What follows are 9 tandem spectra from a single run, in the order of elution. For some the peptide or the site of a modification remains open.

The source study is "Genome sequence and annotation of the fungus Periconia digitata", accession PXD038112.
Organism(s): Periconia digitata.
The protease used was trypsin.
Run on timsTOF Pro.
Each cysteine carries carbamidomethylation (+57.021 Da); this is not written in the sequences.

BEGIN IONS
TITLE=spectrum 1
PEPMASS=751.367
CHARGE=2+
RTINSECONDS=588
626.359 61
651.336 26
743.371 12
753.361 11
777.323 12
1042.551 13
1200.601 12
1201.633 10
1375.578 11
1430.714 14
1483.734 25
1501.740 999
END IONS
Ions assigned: 626.359 = y5, 1042.551 = y9, 651.336 = y12 2+, 1430.714 = y13, 777.323 = b8, 1501.740 = precursor
Potential peptides:
1) AETGTSETVPKPER 90%

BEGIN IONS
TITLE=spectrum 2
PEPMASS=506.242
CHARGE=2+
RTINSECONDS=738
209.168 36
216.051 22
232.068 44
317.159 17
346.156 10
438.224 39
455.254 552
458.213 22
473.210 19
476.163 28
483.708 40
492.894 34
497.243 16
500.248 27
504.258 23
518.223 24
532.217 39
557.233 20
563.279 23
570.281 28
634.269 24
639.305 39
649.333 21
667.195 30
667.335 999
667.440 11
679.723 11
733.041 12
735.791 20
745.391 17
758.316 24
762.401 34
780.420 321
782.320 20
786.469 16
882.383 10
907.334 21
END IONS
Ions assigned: 455.254 = y4, 570.281 = y5, 667.335 = y6, 780.420 = y7, 557.233 = b5, 438.224 = y4-NH3, 649.333 = y6-H2O, 762.401 = y7-H2O, 317.159 = a3, 497.243 = precursor-H2O 2+
Potential peptides:
1) ACIPDPPNK 99%

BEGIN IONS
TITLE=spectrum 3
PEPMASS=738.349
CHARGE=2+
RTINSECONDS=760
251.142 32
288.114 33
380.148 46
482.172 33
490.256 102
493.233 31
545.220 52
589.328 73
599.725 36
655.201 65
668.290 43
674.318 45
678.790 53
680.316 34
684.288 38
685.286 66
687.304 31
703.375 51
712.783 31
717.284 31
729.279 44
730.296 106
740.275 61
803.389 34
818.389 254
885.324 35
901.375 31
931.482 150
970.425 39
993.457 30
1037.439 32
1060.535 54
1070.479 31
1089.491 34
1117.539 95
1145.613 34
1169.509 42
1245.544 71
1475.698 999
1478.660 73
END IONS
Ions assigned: 490.256 = y4, 589.328 = y5, 703.375 = y6, 818.389 = y7, 931.482 = y8, 1060.535 = y9, 1117.539 = y10, 674.318 = y12 2+, 545.220 = b6, 1070.479 = b11-NH3, 1475.698 = precursor
Potential peptides:
1) GATEGELN(deam)NVTNQK 90%
2) GATEGELNN(deam)VTNQK 5%
Localization is not certain.

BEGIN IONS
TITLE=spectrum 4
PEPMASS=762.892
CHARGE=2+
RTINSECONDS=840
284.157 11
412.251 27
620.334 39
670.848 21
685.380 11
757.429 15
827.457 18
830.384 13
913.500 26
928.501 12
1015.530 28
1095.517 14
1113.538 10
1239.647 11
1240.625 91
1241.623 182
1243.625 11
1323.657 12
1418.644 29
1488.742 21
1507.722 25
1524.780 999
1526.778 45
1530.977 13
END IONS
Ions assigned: 412.251 = y4, 685.380 = y7, 827.457 = y9, 928.501 = y10, 1015.530 = y11, 1241.623 = y13, 670.848 = y14 2+, 284.157 = b3, 1113.538 = b12, 1323.657 = y14-NH3, 1095.517 = b12-H2O, 1524.780 = precursor
Potential peptides:
1) PSVPESTAATTAPPAK 90%

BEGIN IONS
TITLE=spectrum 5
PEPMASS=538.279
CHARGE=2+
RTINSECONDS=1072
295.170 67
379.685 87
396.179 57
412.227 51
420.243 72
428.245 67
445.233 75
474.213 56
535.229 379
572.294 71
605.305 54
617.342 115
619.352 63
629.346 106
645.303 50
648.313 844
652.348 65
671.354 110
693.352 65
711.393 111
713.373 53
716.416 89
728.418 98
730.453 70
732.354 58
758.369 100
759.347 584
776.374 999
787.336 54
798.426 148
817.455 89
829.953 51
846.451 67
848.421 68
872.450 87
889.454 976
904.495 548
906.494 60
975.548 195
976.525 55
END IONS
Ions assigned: 535.229 = y5, 648.313 = y6, 776.374 = y7, 889.454 = y8, 445.233 = y8 2+, 428.245 = b4, 713.373 = b7, 758.369 = y7-H2O, 759.347 = y7-NH3, 379.685 = y7-H2O 2+
Potential peptides:
1) SVIQLDGESK 99%

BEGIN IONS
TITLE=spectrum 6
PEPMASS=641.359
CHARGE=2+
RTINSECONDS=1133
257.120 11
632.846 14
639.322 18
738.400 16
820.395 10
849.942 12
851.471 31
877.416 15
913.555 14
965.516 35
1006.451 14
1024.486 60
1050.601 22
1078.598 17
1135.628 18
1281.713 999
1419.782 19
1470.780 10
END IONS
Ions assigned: 913.555 = y9, 639.322 = b6, 738.400 = b7, 851.471 = b8, 965.516 = b9, 1078.598 = b10, 1135.628 = b11, 1050.601 = a10, 632.846 = precursor-NH3 2+
Potential peptides:
1) RPDGVNVINIGK 90%

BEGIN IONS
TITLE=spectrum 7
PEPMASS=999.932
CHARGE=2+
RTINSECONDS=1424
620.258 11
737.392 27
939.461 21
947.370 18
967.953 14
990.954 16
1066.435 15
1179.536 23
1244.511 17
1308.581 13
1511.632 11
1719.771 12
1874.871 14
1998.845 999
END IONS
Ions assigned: 1066.435 = y9, 1179.536 = y10, 1308.581 = y11, 1998.845 = precursor
Potential peptides:
1) SGSGLSDSEIQSM(ox)VDDAER 60%
2) something else 40%

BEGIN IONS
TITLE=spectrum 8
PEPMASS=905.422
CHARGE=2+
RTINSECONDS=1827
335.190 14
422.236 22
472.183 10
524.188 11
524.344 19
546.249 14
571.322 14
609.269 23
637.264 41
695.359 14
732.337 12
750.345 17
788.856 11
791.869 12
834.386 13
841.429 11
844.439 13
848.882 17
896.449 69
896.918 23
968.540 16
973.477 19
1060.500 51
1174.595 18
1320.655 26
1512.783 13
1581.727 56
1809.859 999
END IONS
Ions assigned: 335.190 = y3, 571.322 = y5, 844.439 = y7, 973.477 = y8, 1060.500 = y9, 1320.655 = y11, 1581.727 = y13, 848.882 = y14 2+, 637.264 = b5, 750.345 = b6, 788.856 = b13 2+, 472.183 = b4-H2O, 732.337 = b6-H2O, 609.269 = a5, 896.918 = precursor-NH3 2+
Potential peptides:
1) IDTCFISESWHVTSK 99%

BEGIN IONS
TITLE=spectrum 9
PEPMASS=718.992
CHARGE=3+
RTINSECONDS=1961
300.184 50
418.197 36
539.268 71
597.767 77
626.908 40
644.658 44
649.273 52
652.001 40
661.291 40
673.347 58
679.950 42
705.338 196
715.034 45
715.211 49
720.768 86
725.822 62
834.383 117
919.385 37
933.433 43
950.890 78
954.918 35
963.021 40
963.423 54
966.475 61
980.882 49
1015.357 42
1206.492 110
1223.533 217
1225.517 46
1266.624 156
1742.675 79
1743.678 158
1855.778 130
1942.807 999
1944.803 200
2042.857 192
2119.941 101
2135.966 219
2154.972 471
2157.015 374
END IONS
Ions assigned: 705.338 = y6, 834.383 = y7, 1742.675 = y15, 1855.778 = y16, 1942.807 = y17, 720.768 = y12-H2O 2+, 919.385 = y16-H2O 2+, 2154.972 = precursor, 1743.678 = y15 iso1
Potential peptides:
1) LVSLGLNVDEEVETEQEAK + an iron(III) ion in place of three protons (+52.911 Da) (site open) 40%
2) something else 60%